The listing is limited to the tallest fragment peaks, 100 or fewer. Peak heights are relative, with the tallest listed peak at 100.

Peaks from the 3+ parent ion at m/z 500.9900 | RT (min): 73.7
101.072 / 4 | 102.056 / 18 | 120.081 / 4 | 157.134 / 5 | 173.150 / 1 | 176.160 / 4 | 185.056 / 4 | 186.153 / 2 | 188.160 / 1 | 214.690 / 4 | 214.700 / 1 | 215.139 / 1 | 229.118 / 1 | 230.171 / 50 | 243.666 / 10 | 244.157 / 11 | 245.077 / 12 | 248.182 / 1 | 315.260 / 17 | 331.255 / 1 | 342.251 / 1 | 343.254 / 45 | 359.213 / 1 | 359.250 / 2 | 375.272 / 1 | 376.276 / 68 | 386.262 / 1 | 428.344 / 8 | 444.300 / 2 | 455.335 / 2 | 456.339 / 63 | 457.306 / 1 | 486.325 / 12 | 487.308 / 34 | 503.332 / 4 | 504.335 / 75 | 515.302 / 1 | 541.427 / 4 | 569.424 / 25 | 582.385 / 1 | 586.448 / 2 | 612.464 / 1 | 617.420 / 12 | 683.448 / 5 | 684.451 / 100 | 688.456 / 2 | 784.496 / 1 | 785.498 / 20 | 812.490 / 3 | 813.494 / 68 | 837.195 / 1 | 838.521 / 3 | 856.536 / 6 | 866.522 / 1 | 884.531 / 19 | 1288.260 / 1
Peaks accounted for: 376.276 (y1 +K(+229.16)), 504.335 (y2 +Q), 617.420 (y3 +I), 688.456 (y4 +A), 343.254 (b1 +(+229.16)-L), 456.339 (b2 +L), 569.424 (b3 +I), 684.451 (b4 +D), 813.494 (b5 +E), 884.531 (b6 +A), 359.250 (y1-NH3), 486.325 (y2-H2O), 487.308 (y2-NH3), 244.157 (y2-NH3++), 866.522 (b6-H2O), 315.260 (a1), 428.344 (a2), 541.427 (a3), 785.498 (a5), 856.536 (a6), 229.118 (int ID), 245.077 (int DE), 101.072 (immonium Q), 102.056 (immonium E), 230.171 (tag ion)
Top hit: (+229.16)-LLIDEAIQK(+229.16) (0.90)
Share of listed intensity explained: 90% | Backbone bonds with an ion: 8 of 8 | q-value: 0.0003 | Protein's organism: Mus musculus | Observed mass: 1499.948 Da

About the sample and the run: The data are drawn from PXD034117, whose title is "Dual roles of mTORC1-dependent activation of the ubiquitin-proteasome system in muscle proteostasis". Organism of origin: Mus musculus. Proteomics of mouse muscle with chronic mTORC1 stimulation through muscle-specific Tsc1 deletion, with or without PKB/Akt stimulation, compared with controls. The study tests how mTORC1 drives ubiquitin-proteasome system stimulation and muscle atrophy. The sample: material: skeletal muscle. The digesting enzyme was trypsin. Instrument | Q Exactive HF.